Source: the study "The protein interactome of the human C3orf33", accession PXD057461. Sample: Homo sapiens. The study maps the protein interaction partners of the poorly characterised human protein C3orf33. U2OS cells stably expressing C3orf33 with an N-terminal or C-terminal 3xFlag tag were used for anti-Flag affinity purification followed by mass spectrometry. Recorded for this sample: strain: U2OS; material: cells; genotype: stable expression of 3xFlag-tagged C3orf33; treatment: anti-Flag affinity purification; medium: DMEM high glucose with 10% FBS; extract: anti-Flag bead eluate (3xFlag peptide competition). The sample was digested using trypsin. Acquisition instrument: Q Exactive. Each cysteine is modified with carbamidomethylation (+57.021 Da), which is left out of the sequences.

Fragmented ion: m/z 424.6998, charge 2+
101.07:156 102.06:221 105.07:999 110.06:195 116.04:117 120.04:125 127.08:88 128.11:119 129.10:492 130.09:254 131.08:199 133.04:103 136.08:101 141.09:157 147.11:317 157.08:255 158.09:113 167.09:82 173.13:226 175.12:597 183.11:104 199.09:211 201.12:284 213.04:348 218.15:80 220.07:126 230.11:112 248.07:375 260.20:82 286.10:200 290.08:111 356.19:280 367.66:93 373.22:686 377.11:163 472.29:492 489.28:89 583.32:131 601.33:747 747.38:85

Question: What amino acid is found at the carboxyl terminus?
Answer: Arginine (R).

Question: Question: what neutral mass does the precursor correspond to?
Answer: Multiplying (m/z − 1.00728) by 2 gives a neutral mass of 847.385 Da.

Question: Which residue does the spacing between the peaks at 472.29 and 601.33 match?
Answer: The match is glutamate (E): gap 129.04, residue mass 129.04.

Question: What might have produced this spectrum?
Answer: SCEVPTR
Estimated confidence: confident, 99%

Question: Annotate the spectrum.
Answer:
ion	m/z
E immonium	102.06
C(cam) immonium	133.04
y1-NH3	158.09
y1	175.12
a2	220.07
b2	248.07
y3-NH3	356.19
y3	373.22
b3	377.11
y4	472.29
y5-H2O	583.32
y5	601.33